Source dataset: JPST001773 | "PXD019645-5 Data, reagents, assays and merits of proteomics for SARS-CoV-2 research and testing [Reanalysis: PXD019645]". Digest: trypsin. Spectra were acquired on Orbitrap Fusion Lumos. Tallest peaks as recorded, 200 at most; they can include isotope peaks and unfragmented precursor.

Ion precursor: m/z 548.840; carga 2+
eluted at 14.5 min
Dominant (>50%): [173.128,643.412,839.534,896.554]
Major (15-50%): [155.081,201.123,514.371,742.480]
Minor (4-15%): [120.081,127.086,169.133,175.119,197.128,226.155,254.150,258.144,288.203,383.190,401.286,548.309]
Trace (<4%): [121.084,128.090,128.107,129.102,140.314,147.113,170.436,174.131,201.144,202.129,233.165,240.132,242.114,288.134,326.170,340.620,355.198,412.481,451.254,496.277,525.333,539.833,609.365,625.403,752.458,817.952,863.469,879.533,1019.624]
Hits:
  SLGPVELLLR (almost certain, 99%)
Elemental formula: C50H89N13O14 | Calculated mass: 1095.6652 Da | Explained intensity: 91% | Cleavages seen: 8 of 9 | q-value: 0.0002 | Order taken from the database: S1-L2
What each peak is: 175.119 y(1), 288.203 y(2), 401.286 y(3), 514.371 y(4), 643.412 y(5), 742.480 y(6), 839.534 y(7), 896.554 y(8), 201.123 b(2), 258.144 b(3), 355.198 b(4), 625.403 y(5)-H2O, 879.533 y(8)-NH3, 240.132 b(3)-H2O, 173.128 a(2), 539.833 parent-H2O(2+), 127.086 GP-CO internal, 155.081 GP internal, 169.133 PV-CO internal, 197.128 PV internal, 254.150 GPV internal, 326.170 PVE internal, 383.190 GPVE internal, 128.090 GP-CO internal iso1, 174.131 a(2) iso1, 202.129 b(2) iso1